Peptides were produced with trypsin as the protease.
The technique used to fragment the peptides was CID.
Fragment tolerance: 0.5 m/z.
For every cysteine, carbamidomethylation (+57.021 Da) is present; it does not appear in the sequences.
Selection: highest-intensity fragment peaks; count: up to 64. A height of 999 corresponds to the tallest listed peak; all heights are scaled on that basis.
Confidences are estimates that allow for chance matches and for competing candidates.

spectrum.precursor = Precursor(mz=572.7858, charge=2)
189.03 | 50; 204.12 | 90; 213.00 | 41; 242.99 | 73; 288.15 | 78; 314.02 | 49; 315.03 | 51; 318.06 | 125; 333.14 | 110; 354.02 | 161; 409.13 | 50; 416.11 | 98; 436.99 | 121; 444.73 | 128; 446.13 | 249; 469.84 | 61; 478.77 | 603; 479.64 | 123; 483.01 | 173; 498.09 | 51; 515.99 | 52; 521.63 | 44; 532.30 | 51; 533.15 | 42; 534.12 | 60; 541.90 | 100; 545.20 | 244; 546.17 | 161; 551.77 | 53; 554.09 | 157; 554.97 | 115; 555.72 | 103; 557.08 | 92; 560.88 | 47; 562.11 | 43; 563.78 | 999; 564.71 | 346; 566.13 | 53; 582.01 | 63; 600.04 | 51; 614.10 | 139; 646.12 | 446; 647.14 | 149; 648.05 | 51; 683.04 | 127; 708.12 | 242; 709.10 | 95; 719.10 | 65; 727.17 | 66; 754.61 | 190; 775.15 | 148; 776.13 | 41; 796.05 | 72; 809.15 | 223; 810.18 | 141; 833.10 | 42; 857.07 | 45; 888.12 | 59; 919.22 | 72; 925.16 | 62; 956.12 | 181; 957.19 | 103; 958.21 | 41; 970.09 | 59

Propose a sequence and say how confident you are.
STFTYEQLR
Posterior probability: 0.99

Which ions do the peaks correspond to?
189.03 is b2, 288.15 is y2, 318.06 is b3-H2O, 416.11 is y3, 436.99 is b4, 478.77 is y7^2, 545.20 is y4, 563.78 is prec-H2O^2, 582.01 is b5-H2O, 600.04 is b5, 708.12 is y5, 709.10 is y5 M+1, 809.15 is y6, 810.18 is y6 M+1, 857.07 is b7, 956.12 is y7, 957.19 is y7 M+1, 970.09 is b8

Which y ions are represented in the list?
y2, y3, y4, y5, y6 and y7.